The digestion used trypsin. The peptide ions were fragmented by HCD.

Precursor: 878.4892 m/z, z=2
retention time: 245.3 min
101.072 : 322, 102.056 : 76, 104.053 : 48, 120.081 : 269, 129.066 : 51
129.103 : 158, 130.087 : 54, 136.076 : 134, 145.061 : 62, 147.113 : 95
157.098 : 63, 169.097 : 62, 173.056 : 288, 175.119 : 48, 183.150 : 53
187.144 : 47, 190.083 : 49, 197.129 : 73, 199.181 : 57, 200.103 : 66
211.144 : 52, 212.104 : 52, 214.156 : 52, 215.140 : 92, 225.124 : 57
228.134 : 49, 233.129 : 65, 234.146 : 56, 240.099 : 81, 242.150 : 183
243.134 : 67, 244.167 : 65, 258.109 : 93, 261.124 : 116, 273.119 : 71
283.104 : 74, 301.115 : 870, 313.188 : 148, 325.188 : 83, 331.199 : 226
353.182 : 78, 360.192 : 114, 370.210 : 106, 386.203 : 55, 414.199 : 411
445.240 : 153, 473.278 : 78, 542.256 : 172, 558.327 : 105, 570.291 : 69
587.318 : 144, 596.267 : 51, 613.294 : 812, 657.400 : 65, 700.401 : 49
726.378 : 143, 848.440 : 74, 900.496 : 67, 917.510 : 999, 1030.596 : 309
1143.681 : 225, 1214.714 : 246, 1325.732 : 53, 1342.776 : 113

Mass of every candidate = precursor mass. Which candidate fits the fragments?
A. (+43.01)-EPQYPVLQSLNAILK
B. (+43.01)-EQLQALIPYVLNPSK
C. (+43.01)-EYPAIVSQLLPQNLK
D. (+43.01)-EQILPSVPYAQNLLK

Option B. Compare the matched b and y ions: 2 for A, 17 for B, 2 for C and 5 for D.

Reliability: 0.99
Identified fragments: 101.072 (Imm-Q); 102.056 (Imm-E); 129.103 (y1-H2O); 130.087 (y1-NH3); 136.076 (Imm-Y); 145.061 (a1); 147.113 (y1); 173.056 (b1); 183.150 (int(IP-CO)); 200.103 (int(QA)); 211.144 (int(IP)); 212.104 (int(NP)); 214.156 (int(QL-CO)); 228.134 (int(LN)); 233.129 (int(PY-CO)); 234.146 (y2); 242.150 (int(QL)); 261.124 (int(PY)); 273.119 (a2); 283.104 (b2-H2O); 301.115 (b2); 313.188 (y3-H2O); 325.188 (int(LNP)); 331.199 (y3); 360.192 (int(PYV)); 370.210 (int(QLQ)); 386.203 (a3); 414.199 (b3); 445.240 (y4); 473.278 (int(IPYV)); 542.256 (b4); 558.327 (y5); 587.318 (int(PYVLN)); 596.267 (b5-NH3); 613.294 (b5); 657.400 (y6); 726.378 (b6); 917.510 (y8); 1030.596 (y9); 1143.681 (y10); 1214.714 (y11); 1342.776 (y12)